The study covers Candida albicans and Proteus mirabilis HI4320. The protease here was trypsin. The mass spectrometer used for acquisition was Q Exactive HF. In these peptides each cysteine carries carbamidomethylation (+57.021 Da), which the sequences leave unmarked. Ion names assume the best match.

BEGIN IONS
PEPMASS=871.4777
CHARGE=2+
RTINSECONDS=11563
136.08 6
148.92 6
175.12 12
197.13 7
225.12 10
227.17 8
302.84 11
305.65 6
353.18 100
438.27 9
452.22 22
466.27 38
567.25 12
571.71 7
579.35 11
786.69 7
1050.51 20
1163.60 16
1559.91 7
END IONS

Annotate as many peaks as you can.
[(175.12, "y1 +R"), (452.22, "y3 +YN"), (567.25, "y4 +D"), (1050.51, "y8"), (1163.60, "y9 +I"), (225.12, "b2 +[Gln->pyro-Glu]-QL"), (353.18, "b3 +Q"), (466.27, "b4 +L"), (579.35, "b5 +L"), (197.13, "a2"), (438.27, "a4"), (227.17, "LL internal"), (136.08, "Imm-Y")]

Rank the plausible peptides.
[Gln->pyro-Glu]-QLQLLIEQLLDYNR (confidence 0.99)